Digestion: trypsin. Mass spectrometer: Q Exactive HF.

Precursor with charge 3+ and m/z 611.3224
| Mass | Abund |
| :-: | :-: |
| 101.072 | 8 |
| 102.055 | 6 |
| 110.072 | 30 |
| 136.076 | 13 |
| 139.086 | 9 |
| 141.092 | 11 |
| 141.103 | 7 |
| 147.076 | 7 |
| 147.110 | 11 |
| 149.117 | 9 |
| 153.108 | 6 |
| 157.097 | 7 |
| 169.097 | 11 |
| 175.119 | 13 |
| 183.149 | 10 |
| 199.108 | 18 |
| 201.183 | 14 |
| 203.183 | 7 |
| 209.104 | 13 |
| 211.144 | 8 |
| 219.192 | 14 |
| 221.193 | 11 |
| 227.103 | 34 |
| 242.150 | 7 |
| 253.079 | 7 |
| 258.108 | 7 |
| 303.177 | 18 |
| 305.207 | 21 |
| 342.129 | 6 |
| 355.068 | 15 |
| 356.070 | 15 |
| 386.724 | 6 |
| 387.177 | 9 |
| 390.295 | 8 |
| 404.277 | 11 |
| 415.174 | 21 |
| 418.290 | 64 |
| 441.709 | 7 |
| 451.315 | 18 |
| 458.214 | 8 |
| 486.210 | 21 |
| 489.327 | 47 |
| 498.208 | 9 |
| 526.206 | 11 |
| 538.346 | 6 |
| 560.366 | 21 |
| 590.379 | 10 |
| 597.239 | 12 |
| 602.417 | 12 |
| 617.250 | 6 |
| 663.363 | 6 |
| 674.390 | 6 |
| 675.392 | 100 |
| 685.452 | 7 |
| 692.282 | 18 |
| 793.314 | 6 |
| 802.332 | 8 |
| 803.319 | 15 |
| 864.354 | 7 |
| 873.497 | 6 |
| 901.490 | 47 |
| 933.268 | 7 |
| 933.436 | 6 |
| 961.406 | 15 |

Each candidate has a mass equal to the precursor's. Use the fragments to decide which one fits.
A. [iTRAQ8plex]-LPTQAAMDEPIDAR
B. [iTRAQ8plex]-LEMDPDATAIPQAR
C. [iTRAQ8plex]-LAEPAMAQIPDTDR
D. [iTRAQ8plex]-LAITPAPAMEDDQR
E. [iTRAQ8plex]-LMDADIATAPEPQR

Answer D: [iTRAQ8plex]-LAITPAPAMEDDQR.

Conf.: 99%
Peaks accounted for: 175.119 y1 | 303.177 y2 | 793.314 y6 | 864.354 y7 | 961.406 y8 | 418.290 b1 | 489.327 b2 | 602.417 b3 | 685.452 b4-18 | 390.295 a1 | 101.072 Imm-Q | 102.055 Imm-E